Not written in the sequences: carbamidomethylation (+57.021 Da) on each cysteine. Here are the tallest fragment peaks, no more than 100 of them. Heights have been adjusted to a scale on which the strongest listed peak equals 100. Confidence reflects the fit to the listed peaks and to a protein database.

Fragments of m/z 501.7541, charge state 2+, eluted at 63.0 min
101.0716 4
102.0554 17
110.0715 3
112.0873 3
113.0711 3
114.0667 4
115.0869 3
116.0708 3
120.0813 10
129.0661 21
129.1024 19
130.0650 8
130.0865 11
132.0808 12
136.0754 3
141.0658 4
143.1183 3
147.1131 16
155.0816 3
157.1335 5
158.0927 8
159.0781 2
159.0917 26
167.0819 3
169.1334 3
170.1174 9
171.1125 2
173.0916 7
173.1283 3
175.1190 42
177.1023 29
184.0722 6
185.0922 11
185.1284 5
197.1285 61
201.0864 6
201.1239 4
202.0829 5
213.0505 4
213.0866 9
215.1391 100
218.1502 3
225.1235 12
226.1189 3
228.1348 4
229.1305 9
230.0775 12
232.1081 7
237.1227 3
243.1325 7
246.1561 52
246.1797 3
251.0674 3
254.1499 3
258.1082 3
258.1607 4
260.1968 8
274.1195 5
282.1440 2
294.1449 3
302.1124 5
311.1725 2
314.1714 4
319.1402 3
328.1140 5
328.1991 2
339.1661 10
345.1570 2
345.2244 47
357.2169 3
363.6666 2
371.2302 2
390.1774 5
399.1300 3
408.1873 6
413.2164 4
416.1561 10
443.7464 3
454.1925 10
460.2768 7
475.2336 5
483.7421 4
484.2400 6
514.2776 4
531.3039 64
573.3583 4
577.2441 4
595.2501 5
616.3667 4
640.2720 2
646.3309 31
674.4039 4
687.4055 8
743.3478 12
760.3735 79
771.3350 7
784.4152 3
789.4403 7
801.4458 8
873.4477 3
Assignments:
| m/z | ion |
|---|---|
| 175.1190 | y1 |
| 246.1561 | y2 |
| 345.2244 | y3 |
| 531.3039 | y4 |
| 646.3309 | y5 |
| 760.3735 | y6 |
| 243.1325 | b2 |
| 158.0927 | y1-17 |
| 229.1305 | y2-17 |
| 328.1991 | y3-17 |
| 514.2776 | y4-17 |
| 743.3478 | y6-17 |
| 225.1235 | b2-18 |
| 339.1661 | b3-18 |
| 454.1925 | b4-18 |
| 640.2720 | b5-18 |
| 102.0554 | a1 |
| 215.1391 | a2 |
| 143.1183 | internal VA-28 |
| 171.1125 | internal VA |
| 202.0829 | internal ND-28 |
| 228.1348 | internal IN |
| 230.0775 | internal ND |
| 274.1195 | internal DW-28 |
| 302.1124 | internal DW |
| 416.1561 | internal NDW |
| 112.0873 | imm. R-17 |
| 159.0917 | imm. W |
Suggested sequence: EINDWVAR
Confidence in the match: 99%
Modifications: none; Chemical formula: C44H67N13O14; Calculated monoisotopic mass: 1001.4930 Da; Bonds covered: 6 of 7; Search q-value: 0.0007; Organism: Chlorella vulgaris; Precursor neutral mass: 1001.494 Da; Residues whose order the peaks leave open: E1-I2

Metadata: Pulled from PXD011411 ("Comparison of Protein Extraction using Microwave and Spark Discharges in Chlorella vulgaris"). The sample originates from Chlorella vulgaris. Sample conditions: material: whole cells; treatment: spark discharge; extract: pellet; time: directly processed. For digestion, trypsin was used. These are HCD spectra acquired on Q Exactive.